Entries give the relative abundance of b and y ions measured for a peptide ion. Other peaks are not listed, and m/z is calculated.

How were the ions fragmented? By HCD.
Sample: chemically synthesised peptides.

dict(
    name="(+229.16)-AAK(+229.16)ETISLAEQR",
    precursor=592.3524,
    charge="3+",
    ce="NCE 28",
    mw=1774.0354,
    mz=np.array([175.119, 301.207, 303.178, 365.255, 372.244, 429.776, 480.300, 503.257, 536.842, 580.358, 616.341, 636.900, 672.419, 702.406, 703.373, 736.940, 737.925, 800.969, 816.457]),
    y=np.array([18, 5, 100, 4, 2, 14, 15, 4, 22, 19, 3, 18, 25, 3, 5, 72, 10, 9, 2]),
    ion=["y(1)", "b(1)", "y(2)", "b(3)(2+)", "b(2)", "b(4)(2+)", "b(5)(2+)", "y(4)", "b(6)(2+)", "b(7)(2+)", "y(5)", "b(8)(2+)", "b(9)(2+)", "y(10)(2+)", "y(6)", "b(10)(2+)", "y(11)(2+)", "b(11)(2+)", "y(7)"]
)

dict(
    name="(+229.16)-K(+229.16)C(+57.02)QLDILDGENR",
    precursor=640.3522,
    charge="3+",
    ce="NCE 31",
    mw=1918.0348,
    mz=np.array([175.119, 289.162, 294.218, 374.233, 438.262, 475.226, 494.804, 552.318, 590.253, 608.860, 665.402, 703.337, 722.915, 751.426, 815.947, 872.969, 931.448, 1044.532, 1103.628, 1332.621]),
    y=np.array([11, 34, 6, 5, 17, 66, 14, 100, 10, 27, 24, 10, 100, 15, 44, 21, 15, 7, 2, 2]),
    ion=["y(1)", "y(2)", "b(1)(2+)", "b(2)(2+)", "b(3)(2+)", "y(4)", "b(4)(2+)", "b(5)(2+)", "y(5)", "b(6)(2+)", "b(7)(2+)", "y(6)", "b(8)(2+)", "b(9)(2+)", "b(10)(2+)", "b(11)(2+)", "y(8)", "y(9)", "b(5)", "y(11)"]
)

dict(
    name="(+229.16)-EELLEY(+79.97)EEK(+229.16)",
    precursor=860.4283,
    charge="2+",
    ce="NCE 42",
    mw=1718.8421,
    mz=np.array([359.213, 376.276, 488.255, 505.318, 601.339, 634.361, 714.424, 843.466, 877.391, 1086.496, 1119.517, 1215.538, 1232.601, 1344.581, 1361.644]),
    y=np.array([50, 44, 100, 19, 55, 11, 29, 24, 6, 5, 4, 3, 2, 2, 1]),
    ion=["b(1)", "y(1)", "b(2)", "y(2)", "b(3)", "y(3)", "b(4)", "b(5)", "y(4)", "b(6)", "y(6)", "b(7)", "y(7)", "b(8)", "y(8)"]
)

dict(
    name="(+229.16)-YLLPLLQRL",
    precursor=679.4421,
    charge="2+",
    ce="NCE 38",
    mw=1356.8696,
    mz=np.array([132.102, 288.203, 370.245, 393.234, 416.262, 506.318, 529.346, 613.895, 619.402, 642.430, 716.454, 739.482, 829.539, 852.567, 942.623, 965.651, 1070.681]),
    y=np.array([2, 10, 1, 80, 8, 78, 5, 14, 100, 2, 5, 47, 31, 20, 11, 20, 4]),
    ion=["y(1)", "y(2)", "y(6)(2+)", "b(1)", "y(3)", "b(2)", "y(4)", "b(8)(2+)", "b(3)", "y(5)", "b(4)", "y(6)", "b(5)", "y(7)", "b(6)", "y(8)", "b(7)"]
)

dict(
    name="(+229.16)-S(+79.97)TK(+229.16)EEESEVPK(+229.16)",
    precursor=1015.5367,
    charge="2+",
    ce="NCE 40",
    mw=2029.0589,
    mz=np.array([376.276, 397.169, 473.328, 572.397, 701.440, 788.472, 817.456, 917.514, 1046.557, 1175.599]),
    y=np.array([16, 2, 100, 10, 2, 5, 4, 8, 3, 3]),
    ion=["y(1)", "b(1)", "y(2)", "y(3)", "y(4)", "y(5)", "y(10)(2+)", "y(6)", "y(7)", "y(8)"]
)

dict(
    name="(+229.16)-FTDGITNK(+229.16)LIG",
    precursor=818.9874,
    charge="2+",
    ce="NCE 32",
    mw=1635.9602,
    mz=np.array([377.239, 478.286, 593.313, 650.335, 659.465, 668.387, 724.929, 763.419, 773.508, 781.471, 864.466, 874.556, 978.509, 1044.661, 1159.688, 1260.736]),
    y=np.array([22, 9, 83, 9, 9, 57, 100, 17, 9, 96, 9, 22, 4, 61, 9, 22]),
    ion=["b(1)", "b(2)", "b(3)", "b(4)", "y(4)", "b(8)(2+)", "b(9)(2+)", "b(5)", "y(5)", "b(10)(2+)", "b(6)", "y(6)", "b(7)", "y(8)", "y(9)", "y(10)"]
)

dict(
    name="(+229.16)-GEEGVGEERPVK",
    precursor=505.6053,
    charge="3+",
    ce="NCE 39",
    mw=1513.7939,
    mz=np.array([147.113, 246.181, 287.192, 314.692, 407.725, 416.234, 499.335, 545.277, 586.791, 602.298, 628.378, 635.317, 684.852, 701.367, 757.420, 758.388, 814.442, 887.431]),
    y=np.array([10, 1, 4, 2, 7, 24, 3, 24, 6, 100, 17, 2, 4, 7, 7, 6, 47, 3]),
    ion=["y(1)", "y(2)", "b(1)", "y(5)(2+)", "y(7)(2+)", "b(2)", "y(4)", "b(3)", "b(9)(2+)", "b(4)", "y(5)", "b(10)(2+)", "b(11)(2+)", "b(5)", "y(6)", "b(6)", "y(7)", "b(7)"]
)

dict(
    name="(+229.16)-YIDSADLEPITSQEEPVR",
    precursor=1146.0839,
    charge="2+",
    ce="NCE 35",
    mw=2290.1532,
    mz=np.array([175.119, 274.187, 371.240, 393.234, 500.283, 506.318, 621.345, 629.325, 708.377, 757.384, 779.414, 844.416, 893.429, 894.441, 945.464, 1007.525, 1058.548, 1136.567, 1155.600, 1233.620, 1284.643, 1346.704, 1397.727, 1447.752, 1512.754, 1583.791, 1670.823, 1785.850, 1791.885, 1898.934, 1920.928]),
    y=np.array([23, 1, 51, 76, 25, 31, 100, 5, 21, 7, 15, 12, 2, 90, 13, 25, 3, 66, 84, 5, 17, 7, 54, 2, 14, 10, 42, 17, 2, 12, 2]),
    ion=["y(1)", "y(2)", "y(3)", "b(1)", "y(4)", "b(2)", "b(3)", "y(5)", "b(4)", "y(6)", "b(5)", "y(7)", "y(16)(2+)", "b(6)", "y(8)", "b(7)", "y(9)", "b(8)", "y(10)", "b(9)", "y(11)", "b(10)", "y(12)", "b(11)", "y(13)", "y(14)", "y(15)", "y(16)", "b(14)", "y(17)", "b(15)"]
)

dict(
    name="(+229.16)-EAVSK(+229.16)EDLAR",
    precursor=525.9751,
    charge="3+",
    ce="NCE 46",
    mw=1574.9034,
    mz=np.array([175.119, 246.156, 359.213, 359.240, 430.250, 474.267, 487.308, 524.303, 529.318, 551.829, 573.838, 603.310, 609.343, 616.350, 665.885, 1047.600]),
    y=np.array([100, 7, 9, 45, 34, 12, 11, 4, 21, 6, 4, 5, 42, 9, 3, 3]),
    ion=["y(1)", "y(2)", "b(1)", "y(3)", "b(2)", "y(4)", "b(5)(2+)", "y(7)(2+)", "b(3)", "b(6)(2+)", "y(8)(2+)", "y(5)", "b(7)(2+)", "b(4)", "b(8)(2+)", "y(7)"]
)

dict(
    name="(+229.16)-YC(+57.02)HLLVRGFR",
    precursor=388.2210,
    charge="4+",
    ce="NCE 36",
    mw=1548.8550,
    mz=np.array([175.119, 268.159, 317.693, 322.187, 333.207, 345.665, 374.235, 379.209, 386.550, 393.234, 402.207, 430.777, 458.749, 459.255, 499.306, 553.264, 579.322, 634.378, 690.323, 747.462, 860.547]),
    y=np.array([44, 2, 14, 4, 8, 13, 77, 26, 2, 64, 8, 100, 2, 3, 23, 54, 12, 2, 17, 5, 2]),
    ion=["y(1)", "y(4)(2+)", "y(5)(2+)", "y(2)", "y(8)(3+)", "b(3)(2+)", "y(6)(2+)", "y(3)", "y(9)(3+)", "b(1)", "b(4)(2+)", "y(7)(2+)", "b(5)(2+)", "b(9)(3+)", "y(8)(2+)", "b(2)", "y(9)(2+)", "y(5)", "b(3)", "y(6)", "y(7)"]
)

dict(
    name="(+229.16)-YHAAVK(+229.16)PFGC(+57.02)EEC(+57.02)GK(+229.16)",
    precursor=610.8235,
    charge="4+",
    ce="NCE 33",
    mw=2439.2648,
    mz=np.array([265.650, 297.168, 301.168, 336.687, 376.276, 376.903, 393.234, 433.297, 458.276, 477.283, 530.292, 530.627, 564.850, 573.641, 593.328, 601.330, 613.377, 616.655, 656.797, 672.367, 686.911, 715.421, 722.370, 771.435, 795.437, 835.426, 851.413, 859.958, 884.960, 920.479, 924.479, 1068.465, 1312.586]),
    y=np.array([10, 10, 13, 18, 12, 18, 5, 46, 2, 4, 11, 3, 100, 7, 42, 5, 1, 6, 4, 5, 7, 8, 13, 3, 5, 4, 4, 7, 2, 2, 8, 2, 2]),
    ion=["b(2)(2+)", "y(3)(2+)", "b(3)(2+)", "b(4)(2+)", "y(1)", "b(6)(3+)", "b(1)", "y(2)", "b(8)(3+)", "b(9)(3+)", "b(2)", "b(10)(3+)", "b(6)(2+)", "b(11)(3+)", "y(3)", "b(3)", "b(7)(2+)", "b(12)(3+)", "y(9)(2+)", "b(4)", "b(8)(2+)", "b(9)(2+)", "y(4)", "b(5)", "b(10)(2+)", "y(10)(2+)", "y(5)", "b(11)(2+)", "y(11)(2+)", "y(12)(2+)", "b(12)(2+)", "y(7)", "y(9)"]
)